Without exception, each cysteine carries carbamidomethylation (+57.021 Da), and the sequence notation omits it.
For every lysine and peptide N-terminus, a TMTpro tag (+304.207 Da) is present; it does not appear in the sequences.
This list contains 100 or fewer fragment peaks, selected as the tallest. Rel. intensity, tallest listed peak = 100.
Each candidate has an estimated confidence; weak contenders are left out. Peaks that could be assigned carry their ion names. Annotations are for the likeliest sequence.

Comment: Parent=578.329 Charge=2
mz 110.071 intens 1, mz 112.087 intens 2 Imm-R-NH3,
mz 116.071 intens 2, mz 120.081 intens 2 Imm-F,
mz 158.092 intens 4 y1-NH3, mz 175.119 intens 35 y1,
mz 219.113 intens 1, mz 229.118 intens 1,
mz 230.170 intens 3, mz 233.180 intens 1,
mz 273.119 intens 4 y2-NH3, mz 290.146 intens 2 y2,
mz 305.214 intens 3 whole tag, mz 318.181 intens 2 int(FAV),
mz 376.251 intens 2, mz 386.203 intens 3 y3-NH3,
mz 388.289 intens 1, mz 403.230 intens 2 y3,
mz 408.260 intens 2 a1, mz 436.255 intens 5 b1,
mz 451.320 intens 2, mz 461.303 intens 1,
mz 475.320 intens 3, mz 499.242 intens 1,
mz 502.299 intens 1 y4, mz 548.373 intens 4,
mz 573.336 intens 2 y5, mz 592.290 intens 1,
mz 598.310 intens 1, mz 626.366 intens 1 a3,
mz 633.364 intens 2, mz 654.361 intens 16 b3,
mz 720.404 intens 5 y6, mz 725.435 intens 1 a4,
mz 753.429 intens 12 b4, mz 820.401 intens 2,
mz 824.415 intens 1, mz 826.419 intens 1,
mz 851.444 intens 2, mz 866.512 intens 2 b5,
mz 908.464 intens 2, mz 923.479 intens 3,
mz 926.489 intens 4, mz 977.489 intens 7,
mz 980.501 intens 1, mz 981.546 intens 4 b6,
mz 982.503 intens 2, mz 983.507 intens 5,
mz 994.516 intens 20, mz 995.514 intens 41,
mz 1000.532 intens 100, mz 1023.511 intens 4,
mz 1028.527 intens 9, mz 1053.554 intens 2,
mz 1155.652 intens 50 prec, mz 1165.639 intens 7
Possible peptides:
- MFAVLDR | 0.99
Molecular formula: C46[13C]7H87N11[15N]2O13S; Matched intensity: 40%; Protein: Exocyst complex component 3 (Exoc3, Q62825); Residues: 258-264; Species: Rattus norvegicus; Order not shown by the fragments: none

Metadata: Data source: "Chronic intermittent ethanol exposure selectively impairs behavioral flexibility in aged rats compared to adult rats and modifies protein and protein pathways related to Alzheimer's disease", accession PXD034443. Organism: Rattus norvegicus. Experimental condition: material: hippocampus; time: young adult (8 weeks old at start); tmt mix: ethanol gavage and water gavage rats; fraction: 12. Digest: trypsin. Source instrument: Q Exactive HF.